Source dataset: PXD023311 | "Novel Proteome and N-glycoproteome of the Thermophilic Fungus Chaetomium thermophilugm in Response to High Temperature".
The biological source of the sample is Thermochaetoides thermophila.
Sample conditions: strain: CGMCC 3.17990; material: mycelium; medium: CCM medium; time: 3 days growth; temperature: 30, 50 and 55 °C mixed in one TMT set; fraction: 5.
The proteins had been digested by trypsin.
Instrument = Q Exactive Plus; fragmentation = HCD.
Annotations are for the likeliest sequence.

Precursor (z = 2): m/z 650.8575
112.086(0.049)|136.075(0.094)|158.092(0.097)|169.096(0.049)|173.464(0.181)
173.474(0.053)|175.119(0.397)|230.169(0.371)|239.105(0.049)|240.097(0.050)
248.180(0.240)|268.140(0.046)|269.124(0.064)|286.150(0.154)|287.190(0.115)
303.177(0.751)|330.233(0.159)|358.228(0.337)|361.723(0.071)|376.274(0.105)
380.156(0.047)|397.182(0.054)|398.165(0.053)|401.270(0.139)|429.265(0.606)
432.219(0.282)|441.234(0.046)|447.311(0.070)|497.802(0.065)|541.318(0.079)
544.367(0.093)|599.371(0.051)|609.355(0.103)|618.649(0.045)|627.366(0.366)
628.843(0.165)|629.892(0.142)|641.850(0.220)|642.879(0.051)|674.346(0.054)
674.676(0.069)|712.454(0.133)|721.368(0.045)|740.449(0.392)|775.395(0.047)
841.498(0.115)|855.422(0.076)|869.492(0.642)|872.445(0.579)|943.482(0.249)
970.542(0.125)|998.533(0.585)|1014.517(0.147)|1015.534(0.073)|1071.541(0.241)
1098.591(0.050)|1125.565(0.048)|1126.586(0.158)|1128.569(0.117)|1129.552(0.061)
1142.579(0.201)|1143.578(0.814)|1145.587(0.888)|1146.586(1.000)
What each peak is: 175.119 (y1 +R); 303.177 (y2 +Q); 432.219 (y3 +E); 674.346 (y5 +LE); 775.395 (y6 +T); 872.445 (y7 +P); 943.482 (y8 +A); 1014.517 (y9 +A); 287.190 (b1 +[TMT6plex]-G); 358.228 (b2 +A); 429.265 (b3 +A); 627.366 (b5 +PT); 740.449 (b6 +L); 869.492 (b7 +E); 998.533 (b8 +E); 1126.586 (b9 +Q); 158.092 (y1-NH3); 286.150 (y2-NH3); 855.422 (y7-NH3); 609.355 (b5-H2O); 330.233 (a2); 401.270 (a3); 599.371 (a5); 712.454 (a6); 841.498 (a7); 970.542 (a8); 1098.591 (a9); 641.850 (prec-H2O++); 169.096 (internal-AP); 441.234 (internal-PTLE); 112.086 (Imm-R-NH3); 230.169 (whole tag)
Best hit: [TMT6plex]-GAAPTLEEQR
Confidence: 99%
Mods: a TMT 6/10/11-plex tag on the N-terminus
Molecular formula: C52[13C]4H94N15[15N]O19
Intensity explained: 59%
Bonds covered: 9 of 9
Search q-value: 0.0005
Protein: Uncharacterized protein (CTHT_0052210, G0SDL5)
Protein positions: 78-87
Species: Chaetomium thermophilum
Observed mass: 1299.700 Da